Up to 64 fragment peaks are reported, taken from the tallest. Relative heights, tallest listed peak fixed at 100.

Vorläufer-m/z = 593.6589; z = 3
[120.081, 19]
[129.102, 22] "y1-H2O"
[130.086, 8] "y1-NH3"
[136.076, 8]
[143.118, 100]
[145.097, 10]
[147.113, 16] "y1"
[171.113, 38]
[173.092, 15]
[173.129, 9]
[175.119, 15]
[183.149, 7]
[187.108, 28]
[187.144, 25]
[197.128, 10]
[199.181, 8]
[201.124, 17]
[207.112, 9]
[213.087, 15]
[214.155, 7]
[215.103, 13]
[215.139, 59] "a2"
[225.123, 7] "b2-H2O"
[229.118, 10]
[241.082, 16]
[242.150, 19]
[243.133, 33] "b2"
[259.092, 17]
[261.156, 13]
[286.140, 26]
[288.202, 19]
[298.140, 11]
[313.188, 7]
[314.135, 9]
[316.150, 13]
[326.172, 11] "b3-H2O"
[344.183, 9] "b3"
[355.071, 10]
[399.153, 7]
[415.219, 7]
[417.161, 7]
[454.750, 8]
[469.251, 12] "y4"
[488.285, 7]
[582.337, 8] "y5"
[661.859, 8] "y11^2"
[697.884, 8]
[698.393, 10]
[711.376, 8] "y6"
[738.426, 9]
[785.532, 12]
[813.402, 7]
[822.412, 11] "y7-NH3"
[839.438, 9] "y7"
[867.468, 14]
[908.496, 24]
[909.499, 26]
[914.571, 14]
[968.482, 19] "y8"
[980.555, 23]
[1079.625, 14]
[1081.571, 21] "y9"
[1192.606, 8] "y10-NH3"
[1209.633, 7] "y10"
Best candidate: LETLLQLEQELGHQK (near certain, 99%)
Formula: C78H131N21O26; Backbone bonds with an ion: 11 of 14; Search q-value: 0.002; Measured neutral mass: 1777.955 Da

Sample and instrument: Protease used: trypsin. Fragmentation was carried out by HCD.